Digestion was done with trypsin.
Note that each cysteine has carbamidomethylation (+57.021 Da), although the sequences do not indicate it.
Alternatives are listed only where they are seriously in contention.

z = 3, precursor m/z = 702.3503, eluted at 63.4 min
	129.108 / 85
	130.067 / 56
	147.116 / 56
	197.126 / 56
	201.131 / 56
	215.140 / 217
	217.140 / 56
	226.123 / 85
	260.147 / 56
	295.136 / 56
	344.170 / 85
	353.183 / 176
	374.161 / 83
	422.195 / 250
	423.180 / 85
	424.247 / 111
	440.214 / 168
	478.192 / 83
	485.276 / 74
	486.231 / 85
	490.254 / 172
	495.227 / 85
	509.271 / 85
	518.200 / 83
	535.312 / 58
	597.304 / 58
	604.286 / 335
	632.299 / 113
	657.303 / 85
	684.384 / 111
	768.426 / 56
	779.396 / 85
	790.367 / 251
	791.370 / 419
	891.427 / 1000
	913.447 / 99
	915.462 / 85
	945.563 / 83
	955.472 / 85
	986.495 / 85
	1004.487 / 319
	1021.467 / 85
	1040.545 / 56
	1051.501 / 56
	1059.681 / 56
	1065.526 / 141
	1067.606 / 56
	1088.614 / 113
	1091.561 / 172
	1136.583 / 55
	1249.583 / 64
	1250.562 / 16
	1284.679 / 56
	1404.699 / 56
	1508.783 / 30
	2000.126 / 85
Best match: EIQSLLGDGTSITWNDLDK
ID confidence: very high, 99%
PTMs: none
Chemical formula: C91H145N23O34
Error: -1.6 ppm
Backbone bonds with an ion: 9 of 18
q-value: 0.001
Order not fixed by the main ion series: E1-L6, G7-D8, T10-S11, D16-D18
Annotation:
m/z 147.116: y1
m/z 490.254: y4
m/z 604.286: y5
m/z 790.367: y6
m/z 891.427: y7
m/z 1004.487: y8
m/z 1249.583: y11
m/z 684.384: b6
m/z 913.447: b9
m/z 986.495: y8-H2O
m/z 353.183: b3-H2O
m/z 440.214: b4-H2O
m/z 215.140: a2